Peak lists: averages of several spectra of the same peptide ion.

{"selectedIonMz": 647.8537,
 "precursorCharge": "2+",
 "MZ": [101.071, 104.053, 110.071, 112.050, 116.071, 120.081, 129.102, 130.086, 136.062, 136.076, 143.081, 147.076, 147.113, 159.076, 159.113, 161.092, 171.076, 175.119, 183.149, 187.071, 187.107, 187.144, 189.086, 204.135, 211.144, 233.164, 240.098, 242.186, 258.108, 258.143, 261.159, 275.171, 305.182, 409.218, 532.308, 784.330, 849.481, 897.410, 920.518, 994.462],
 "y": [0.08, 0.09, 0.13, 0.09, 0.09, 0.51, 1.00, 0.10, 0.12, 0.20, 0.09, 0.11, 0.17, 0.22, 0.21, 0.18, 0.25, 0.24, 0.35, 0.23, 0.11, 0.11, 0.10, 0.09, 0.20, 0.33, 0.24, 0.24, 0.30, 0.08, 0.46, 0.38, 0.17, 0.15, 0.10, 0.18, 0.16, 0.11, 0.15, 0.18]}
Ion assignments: 147.113 is y1, 204.135 is y2, 305.182 is y3, 532.308 is y5, 849.481 is y8, 920.518 is y9, 189.086 is b2, 129.102 is y1-H2O, 130.086 is y1-NH3, 187.107 is y2-NH3, 171.076 is b2-H2O, 258.108 is b3-H2O, 161.092 is a2, 258.143 is int. SVA, 120.081 is imm. F
Best candidate: TSSVAGFLNLTGK (secure)
Modified residues: none
Chemical formula: C57H95N15O19
Theoretical neutral mass: 1293.6929 Da
Share of listed intensity explained: 42%
Cleavages seen: 7 of 12
Protein's organism: Escherichia coli
Residues whose order the peaks leave open: T1-S2, S3-V4, G6-L8, N9-L10

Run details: The material is from Escherichia coli. The fragmentation method was HCD.